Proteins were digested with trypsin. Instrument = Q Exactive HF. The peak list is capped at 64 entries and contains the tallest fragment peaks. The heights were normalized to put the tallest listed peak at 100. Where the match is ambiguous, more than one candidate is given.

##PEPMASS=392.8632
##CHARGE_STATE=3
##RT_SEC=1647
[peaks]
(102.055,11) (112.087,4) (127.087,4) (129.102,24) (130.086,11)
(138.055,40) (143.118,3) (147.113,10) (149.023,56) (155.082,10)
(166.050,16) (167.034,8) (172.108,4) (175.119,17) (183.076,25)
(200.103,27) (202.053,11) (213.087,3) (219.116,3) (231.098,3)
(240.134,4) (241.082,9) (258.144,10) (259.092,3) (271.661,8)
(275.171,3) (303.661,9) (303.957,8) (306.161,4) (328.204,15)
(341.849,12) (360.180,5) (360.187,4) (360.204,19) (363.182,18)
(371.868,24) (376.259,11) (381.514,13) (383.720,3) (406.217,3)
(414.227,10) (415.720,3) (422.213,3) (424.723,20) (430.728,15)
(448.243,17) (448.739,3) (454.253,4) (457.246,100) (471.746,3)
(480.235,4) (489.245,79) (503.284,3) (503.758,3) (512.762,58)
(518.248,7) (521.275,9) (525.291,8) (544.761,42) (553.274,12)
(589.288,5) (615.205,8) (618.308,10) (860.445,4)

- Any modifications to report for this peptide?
  Yes, the peptide carries oxidation on M8.

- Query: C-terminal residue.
  R, that is, arginine.

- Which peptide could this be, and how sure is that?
  AQEELAGM[Oxidation]RR
Estimated probability: 99%

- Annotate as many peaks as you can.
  {"y1": 175.119, "y5²⁺": 303.661, "y6²⁺": 360.204, "y7²⁺": 424.723, "y8²⁺": 489.245, "y9²⁺": 553.274, "b2": 200.103, "y4-NH3": 518.248, "y5-NH3": 589.288, "y5-CH4SO²⁺": 271.661, "y6-CH4SO²⁺": 328.204, "y7-H2O²⁺": 415.720, "y8-CH4SO²⁺": 457.246, "y8-H2O²⁺": 480.235, "y9-CH4SO²⁺": 521.275, "y9-NH3²⁺": 544.761, "b2-NH3": 183.076, "a2": 172.108, "imm E": 102.055, "imm R-NH3": 112.087}

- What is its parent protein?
  Ankycorbin (Rai14, Q9EP71), residues 858 to 867.

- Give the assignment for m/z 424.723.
  The ion y7²⁺ accounts for m/z 424.723: the last 7 residues (ELAGMRR), charge 2+.

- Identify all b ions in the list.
  b2.